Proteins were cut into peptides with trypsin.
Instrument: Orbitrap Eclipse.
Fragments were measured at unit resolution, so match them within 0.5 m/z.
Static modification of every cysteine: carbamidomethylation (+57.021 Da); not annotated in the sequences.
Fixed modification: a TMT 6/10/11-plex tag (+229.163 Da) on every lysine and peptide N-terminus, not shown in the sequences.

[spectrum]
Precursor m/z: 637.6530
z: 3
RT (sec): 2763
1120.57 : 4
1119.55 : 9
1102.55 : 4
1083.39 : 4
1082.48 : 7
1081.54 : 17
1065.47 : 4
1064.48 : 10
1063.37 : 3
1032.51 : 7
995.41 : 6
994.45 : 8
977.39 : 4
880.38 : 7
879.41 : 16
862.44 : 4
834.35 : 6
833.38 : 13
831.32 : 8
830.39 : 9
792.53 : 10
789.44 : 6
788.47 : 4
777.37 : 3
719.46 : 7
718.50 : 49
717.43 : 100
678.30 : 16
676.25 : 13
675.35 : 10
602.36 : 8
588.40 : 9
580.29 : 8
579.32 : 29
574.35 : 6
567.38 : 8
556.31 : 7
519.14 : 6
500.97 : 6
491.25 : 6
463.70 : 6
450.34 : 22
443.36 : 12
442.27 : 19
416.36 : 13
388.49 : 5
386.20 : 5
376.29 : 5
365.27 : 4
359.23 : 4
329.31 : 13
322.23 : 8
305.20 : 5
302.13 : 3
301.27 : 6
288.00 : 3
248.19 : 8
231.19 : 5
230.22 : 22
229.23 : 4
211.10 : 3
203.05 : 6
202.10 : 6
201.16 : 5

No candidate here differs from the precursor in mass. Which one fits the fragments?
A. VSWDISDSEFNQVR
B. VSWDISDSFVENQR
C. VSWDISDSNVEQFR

Option C, VSWDISDSNVEQFR. Number of matched b and y ions: 12 for A, 11 for B and 15 for C.

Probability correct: 99%
Assignments:
a1: 301.27
y2-NH3: 305.20
y2: 322.23
b1: 329.31
b2: 416.36
y3: 450.34
a3: 574.35
y4: 579.32
y4 isotope: 580.29
b3: 602.36
y5: 678.30
b4: 717.43
b4 isotope: 718.50
y6: 792.53
b5: 830.39
y7-NH3: 862.44
y7: 879.41
y7 isotope: 880.38
y8: 994.45
y8 isotope: 995.41
b7: 1032.51
y9-NH3: 1064.48
y9-NH3 isotope: 1065.47
y9: 1081.54
y9 isotope: 1082.48
b8: 1119.55
b8 isotope: 1120.57